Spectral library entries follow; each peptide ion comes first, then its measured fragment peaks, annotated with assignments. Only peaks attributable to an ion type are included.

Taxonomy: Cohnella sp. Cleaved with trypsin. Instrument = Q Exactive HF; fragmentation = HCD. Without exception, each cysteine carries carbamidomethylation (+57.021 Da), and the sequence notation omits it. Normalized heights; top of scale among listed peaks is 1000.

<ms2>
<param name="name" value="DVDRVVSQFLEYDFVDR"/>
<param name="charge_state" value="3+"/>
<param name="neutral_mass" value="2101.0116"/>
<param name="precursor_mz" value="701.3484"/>
<mz>102.056 120.081 136.076 175.120 187.109 215.104 215.140 216.098 233.166 243.135 261.159 290.148 389.214 523.773 536.283 585.299 651.312 684.364 771.386 814.374 899.459 943.416 1018.539 1046.531 1056.499 1203.563 1288.674</mz>
<abundance>127 1000 370 322 171 74 100 77 97 90 110 93 101 105 364 71 380 204 107 639 639 710 86 516 277 83 100</abundance>
<assignment>"imm. E" "imm. F" "imm. Y" "y1" "a2" "b2" "internal-LE-CO" "internal-SQ" "internal-FL-CO" "internal-LE" "internal-FL" "y2" "y3" "b9^2" "y4" "b5" "y5" "b6" "b7" "y6" "b8" "y7" "a9" "b9" "y8" "y9" "b11"</assignment>
</ms2>
Reliability: 0.99

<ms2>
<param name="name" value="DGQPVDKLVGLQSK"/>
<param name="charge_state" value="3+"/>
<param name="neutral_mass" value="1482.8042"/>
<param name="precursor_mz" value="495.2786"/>
<mz>101.072 129.102 130.087 145.061 147.113 173.056 173.092 234.146 283.104 301.115 312.156 362.206 440.254 532.310 592.359 631.378 652.408 744.463 853.438 987.588</mz>
<abundance>559 550 166 182 356 413 244 233 148 260 213 100 187 595 1000 360 83 200 109 212</abundance>
<assignment>"imm. Q" "y1-H2O" "y1-NH3" "a2" "y1" "b2" "y3-NH3^2" "y2" "b3-H2O" "b3" "internal-PVD" "y3" "internal-PVDK" "y5" "y11^2" "y6" "internal-PVDKLV" "y7" "b8" "y9"</assignment>
</ms2>
Reliability: 0.99